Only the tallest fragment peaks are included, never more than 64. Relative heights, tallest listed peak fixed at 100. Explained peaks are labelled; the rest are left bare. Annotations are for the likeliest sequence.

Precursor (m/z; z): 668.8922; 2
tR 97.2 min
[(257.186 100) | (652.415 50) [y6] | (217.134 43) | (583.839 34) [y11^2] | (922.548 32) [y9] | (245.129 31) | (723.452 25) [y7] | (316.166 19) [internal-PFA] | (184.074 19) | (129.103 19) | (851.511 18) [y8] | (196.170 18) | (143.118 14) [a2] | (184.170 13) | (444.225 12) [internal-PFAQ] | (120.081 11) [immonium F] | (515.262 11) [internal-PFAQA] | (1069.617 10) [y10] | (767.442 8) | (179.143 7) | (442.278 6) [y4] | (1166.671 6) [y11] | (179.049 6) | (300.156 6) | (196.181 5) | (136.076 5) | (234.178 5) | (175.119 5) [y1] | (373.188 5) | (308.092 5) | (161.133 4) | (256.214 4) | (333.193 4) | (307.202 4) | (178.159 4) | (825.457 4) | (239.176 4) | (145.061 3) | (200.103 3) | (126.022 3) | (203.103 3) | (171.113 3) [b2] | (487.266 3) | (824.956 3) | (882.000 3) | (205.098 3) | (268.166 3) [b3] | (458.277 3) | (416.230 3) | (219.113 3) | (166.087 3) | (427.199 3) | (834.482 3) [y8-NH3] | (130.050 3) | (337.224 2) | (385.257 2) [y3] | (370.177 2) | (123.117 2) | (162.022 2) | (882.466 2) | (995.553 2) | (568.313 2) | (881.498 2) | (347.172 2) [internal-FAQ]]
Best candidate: GIPFAQAPLGPLR (confidence 99%)
Formula: C63H101N17O15
Bonds covered: 9 of 12
Protein: Carboxylesterase 3A (Ces3a, Q63880)
Position in protein: 65-77
Order taken from the database: G1-I2, P8-L9, P11-L12

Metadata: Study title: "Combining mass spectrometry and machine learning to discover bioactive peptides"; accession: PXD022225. The origin of the sample is Mus musculus. Sample conditions: material: liver; strain: C57BL/KS; genotype: Lepr db/+; health: lean control; time: age 15 weeks. Peptides analyzed as is, no protease digest. Fragmented using HCD.